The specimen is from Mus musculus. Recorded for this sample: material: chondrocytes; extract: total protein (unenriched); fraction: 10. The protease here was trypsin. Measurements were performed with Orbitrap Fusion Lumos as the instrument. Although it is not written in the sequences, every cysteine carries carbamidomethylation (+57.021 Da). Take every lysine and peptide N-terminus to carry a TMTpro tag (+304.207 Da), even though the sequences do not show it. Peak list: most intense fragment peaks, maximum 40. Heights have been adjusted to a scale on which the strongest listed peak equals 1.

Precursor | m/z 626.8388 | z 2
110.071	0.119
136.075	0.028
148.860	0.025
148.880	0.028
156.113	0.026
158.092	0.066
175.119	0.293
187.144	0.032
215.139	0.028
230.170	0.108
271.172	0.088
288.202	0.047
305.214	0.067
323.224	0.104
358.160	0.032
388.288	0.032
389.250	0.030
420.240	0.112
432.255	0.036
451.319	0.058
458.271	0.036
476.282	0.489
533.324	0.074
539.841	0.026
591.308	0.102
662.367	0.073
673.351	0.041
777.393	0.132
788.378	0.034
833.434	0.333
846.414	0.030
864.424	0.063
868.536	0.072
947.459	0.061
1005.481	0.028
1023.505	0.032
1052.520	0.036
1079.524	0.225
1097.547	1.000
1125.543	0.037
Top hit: DLEDSTLR [very strong, 99%]
Theoretical neutral mass: 1251.6631 Da; Precursor error: -0.1 ppm; Share of listed intensity explained: 51%; Cleavages seen: 7 of 7; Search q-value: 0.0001; Protein: Inhibitor of nuclear factor kappa-B kinase-interacting protein (Ikbip, Q9DBZ1); Protein positions: 201-208; Protein's organism: Mus musculus; Neutral mass: 1251.663 Da; Stretches of unproven order: none
Fragment annotation:
* 175.119 = y1
* 288.202 = y2
* 389.250 = y3
* 476.282 = y4
* 591.308 = y5
* 833.434 = y7
* 420.240 = b1
* 533.324 = b2
* 662.367 = b3
* 777.393 = b4
* 864.424 = b5
* 158.092 = y1-NH3
* 271.172 = y2-NH3
* 458.271 = y4-H2O
* 846.414 = b5-H2O
* 947.459 = b6-H2O
* 187.144 = internal-TL-CO
* 215.139 = internal-TL
* 358.160 = internal-LED
* 305.214 = intact tag